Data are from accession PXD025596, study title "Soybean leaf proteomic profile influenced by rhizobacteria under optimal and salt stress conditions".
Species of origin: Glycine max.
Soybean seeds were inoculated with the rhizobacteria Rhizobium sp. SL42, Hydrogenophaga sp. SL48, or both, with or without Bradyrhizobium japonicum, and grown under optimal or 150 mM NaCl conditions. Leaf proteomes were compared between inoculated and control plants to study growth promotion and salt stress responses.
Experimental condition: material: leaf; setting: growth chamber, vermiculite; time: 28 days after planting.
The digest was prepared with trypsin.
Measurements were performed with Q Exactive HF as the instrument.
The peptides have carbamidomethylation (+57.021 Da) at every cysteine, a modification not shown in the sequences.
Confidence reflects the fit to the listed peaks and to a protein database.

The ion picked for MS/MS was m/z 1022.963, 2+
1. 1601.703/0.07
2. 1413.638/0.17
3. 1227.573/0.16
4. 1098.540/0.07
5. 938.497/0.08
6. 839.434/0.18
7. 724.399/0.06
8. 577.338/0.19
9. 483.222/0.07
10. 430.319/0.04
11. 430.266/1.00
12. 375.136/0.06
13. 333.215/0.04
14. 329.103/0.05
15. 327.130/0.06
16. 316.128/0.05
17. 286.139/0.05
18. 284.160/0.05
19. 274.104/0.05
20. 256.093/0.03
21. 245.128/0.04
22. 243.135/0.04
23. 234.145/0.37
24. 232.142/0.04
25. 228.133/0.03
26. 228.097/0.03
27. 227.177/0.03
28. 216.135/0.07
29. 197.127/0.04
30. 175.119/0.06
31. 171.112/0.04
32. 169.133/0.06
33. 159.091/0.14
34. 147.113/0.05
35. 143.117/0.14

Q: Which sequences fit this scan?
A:
- AVDGTGMWECVDFFPVSK, 0.99

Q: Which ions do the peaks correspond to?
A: 147.113 [y1]; 234.145 [y2]; 333.215 [y3]; 430.266 [y4]; 577.338 [y5]; 724.399 [y6]; 839.434 [y7]; 938.497 [y8]; 1098.540 [y9]; 1227.573 [y10]; 1413.638 [y11]; 1601.703 [y13]; 171.112 [b2]; 286.139 [b3]; 216.135 [y2-H2O]; 483.222 [b6-H2O]; 143.117 [a2]; 169.133 [internal PV-CO]; 197.127 [internal PV]; 245.128 [internal FP]; 256.093 [internal DGT-H2O]; 274.104 [internal DGT]; 284.160 [internal PVS]; 316.128 [internal WE]; 159.091 [imm. W]

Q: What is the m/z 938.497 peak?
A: m/z: 938.497 | Ion: y8 | Description: the last 8 residues (VDFFPVSK), charge 1+

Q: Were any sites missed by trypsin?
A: Zero missed sites.

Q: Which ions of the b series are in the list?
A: b2 and b3.